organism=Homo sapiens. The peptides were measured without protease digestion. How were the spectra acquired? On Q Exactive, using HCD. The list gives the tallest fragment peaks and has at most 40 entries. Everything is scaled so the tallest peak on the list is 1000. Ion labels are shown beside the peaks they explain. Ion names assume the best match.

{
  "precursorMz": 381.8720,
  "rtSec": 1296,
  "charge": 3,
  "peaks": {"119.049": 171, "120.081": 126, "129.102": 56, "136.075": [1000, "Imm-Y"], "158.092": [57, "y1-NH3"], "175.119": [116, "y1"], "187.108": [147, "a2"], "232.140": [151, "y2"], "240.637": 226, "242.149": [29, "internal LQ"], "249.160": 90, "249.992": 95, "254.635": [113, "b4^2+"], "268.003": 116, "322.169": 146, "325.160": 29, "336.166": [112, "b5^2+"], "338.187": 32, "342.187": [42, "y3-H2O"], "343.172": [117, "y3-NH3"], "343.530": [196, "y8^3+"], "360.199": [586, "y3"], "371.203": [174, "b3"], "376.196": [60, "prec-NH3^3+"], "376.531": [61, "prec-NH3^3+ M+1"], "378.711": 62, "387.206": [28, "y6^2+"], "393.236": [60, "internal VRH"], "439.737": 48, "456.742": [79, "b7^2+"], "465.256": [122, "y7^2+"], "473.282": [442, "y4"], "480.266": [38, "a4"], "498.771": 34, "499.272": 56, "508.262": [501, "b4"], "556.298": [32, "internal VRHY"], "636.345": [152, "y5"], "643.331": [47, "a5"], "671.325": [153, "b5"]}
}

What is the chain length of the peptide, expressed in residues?
Residues: 9.

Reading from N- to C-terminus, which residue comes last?
Arginine, R.

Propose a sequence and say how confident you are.
DVRHYLQGR
ID confidence: 0.99